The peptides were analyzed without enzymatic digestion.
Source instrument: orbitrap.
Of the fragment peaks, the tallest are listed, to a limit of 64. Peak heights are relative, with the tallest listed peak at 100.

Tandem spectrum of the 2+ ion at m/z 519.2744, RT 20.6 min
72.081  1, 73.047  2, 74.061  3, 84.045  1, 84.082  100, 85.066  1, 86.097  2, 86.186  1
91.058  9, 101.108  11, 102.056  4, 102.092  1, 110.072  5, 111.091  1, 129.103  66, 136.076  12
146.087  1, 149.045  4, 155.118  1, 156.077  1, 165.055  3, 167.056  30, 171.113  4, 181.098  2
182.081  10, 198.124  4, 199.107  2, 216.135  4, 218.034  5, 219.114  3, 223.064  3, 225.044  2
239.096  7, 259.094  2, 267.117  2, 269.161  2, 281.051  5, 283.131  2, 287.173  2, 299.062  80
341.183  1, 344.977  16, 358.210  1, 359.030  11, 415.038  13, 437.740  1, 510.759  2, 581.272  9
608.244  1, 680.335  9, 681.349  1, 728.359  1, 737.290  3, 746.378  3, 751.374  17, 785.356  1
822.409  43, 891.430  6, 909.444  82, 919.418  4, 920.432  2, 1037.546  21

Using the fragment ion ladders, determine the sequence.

Precursor at m/z 519.2744 and 2+, hence neutral mass 1036.534 Da.

Series: y; read from: C-terminus; start: water plus a proton (19.018):
y1 182.081: +163.063 = Y
y ion 581.272: +399.191 = a gap that this step does not resolve
y ion 680.335: +99.063 = V
y ion 751.374: +71.039 = A
y ion 822.409: +71.035 = A
y ion 909.444: +87.035 = S
Last y ion to whole peptide (MH+): 128.10 = K

b ladder from the N-terminus, baseline proton = 1.007:
b2 216.135: +215.128 = a gap consistent with K + S
b3 287.173: +71.038 = A
b4 358.210: +71.037 = A

That gives KSAAV<399.191>Y; these steps do not settle the rest.

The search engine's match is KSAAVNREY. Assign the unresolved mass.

Gap 399.191 -> NRE (399.187)
Its calculated mass is 1036.530 Da, and the precursor gives 1036.534.

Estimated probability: 0.99
Matched peaks:
mz,ion
182.08,y1
581.27,y4
680.34,y5
751.37,y6
822.41,y7
909.44,y8
216.14,b2
287.17,b3
358.21,b4
891.43,y8-H2O
198.12,b2-H2O
199.11,b2-NH3
269.16,b3-H2O
341.18,b4-NH3
101.11,a1
510.76,parent-NH3 2+
1037.55,parent
72.08,V immonium
84.05,E-H2O immonium
84.08,K-NH3 immonium
102.06,E immonium
136.08,Y immonium